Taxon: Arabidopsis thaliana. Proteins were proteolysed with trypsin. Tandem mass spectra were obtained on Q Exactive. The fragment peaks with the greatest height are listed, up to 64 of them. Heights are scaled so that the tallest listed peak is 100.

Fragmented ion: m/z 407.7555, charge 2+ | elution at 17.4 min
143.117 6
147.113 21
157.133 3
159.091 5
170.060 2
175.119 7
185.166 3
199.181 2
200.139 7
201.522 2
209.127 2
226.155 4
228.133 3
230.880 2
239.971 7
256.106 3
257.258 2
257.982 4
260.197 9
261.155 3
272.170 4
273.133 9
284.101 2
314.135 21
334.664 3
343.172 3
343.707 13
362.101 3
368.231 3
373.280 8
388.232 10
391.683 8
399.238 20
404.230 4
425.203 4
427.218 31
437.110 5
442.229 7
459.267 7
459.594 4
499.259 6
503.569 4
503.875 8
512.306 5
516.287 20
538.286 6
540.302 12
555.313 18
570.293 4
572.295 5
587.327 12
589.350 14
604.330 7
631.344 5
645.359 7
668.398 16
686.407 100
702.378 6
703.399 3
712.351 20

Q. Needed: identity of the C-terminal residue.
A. Lysine [K].

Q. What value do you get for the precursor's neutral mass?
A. Result 813.496 Da; calc: (m/z − 1.00728) × 2.

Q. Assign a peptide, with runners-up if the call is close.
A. KPTDIIK
Match probability: 0.95

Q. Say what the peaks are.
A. 147.113 is y1, 209.127 is b2-NH3, 226.155 is b2, 260.197 is y2, 314.135 is int(PTD), 343.707 is y6²⁺, 373.280 is y3, 399.238 is p-NH3²⁺, 425.203 is b4-NH3, 427.218 is int(PTDI), 442.229 is b4, 538.286 is b5-NH3, 540.302 is int(PTDII), 555.313 is b5, 589.350 is y5, 668.398 is b6, 686.407 is y6

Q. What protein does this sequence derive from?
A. Uncharacterized protein F17J6.9 (F17J6.9, Q9C6Q0), residues 582 to 588 (not unique: other genes encoding it, 5).

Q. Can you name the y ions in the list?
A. y1, y2, y3, y5 and y6.